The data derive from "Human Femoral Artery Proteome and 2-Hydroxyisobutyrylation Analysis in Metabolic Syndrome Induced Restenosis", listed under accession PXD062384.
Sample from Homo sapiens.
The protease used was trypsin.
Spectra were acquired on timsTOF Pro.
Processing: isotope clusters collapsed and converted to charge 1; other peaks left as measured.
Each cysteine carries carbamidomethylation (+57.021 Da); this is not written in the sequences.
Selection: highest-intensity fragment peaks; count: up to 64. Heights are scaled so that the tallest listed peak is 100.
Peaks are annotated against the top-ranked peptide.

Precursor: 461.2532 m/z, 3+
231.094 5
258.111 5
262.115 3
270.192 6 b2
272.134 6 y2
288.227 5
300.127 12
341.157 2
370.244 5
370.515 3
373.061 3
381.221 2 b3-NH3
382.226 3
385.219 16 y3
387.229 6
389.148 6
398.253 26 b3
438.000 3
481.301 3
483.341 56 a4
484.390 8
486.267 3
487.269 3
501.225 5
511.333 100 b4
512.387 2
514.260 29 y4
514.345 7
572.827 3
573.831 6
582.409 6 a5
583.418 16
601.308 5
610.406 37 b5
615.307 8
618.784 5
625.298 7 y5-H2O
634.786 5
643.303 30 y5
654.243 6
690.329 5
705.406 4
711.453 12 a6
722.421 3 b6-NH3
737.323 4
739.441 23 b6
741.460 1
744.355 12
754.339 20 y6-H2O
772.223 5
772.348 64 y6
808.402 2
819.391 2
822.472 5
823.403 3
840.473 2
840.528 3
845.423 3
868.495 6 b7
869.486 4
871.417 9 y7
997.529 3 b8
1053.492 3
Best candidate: RIQLVEEELD[-18.0106]R [85%]
Modifications: dehydration on D10
Chemical formula: C59H100N18O20
Monoisotopic mass: 1380.7361 Da
Explained intensity: 69%
Cleavages seen: 8 of 10
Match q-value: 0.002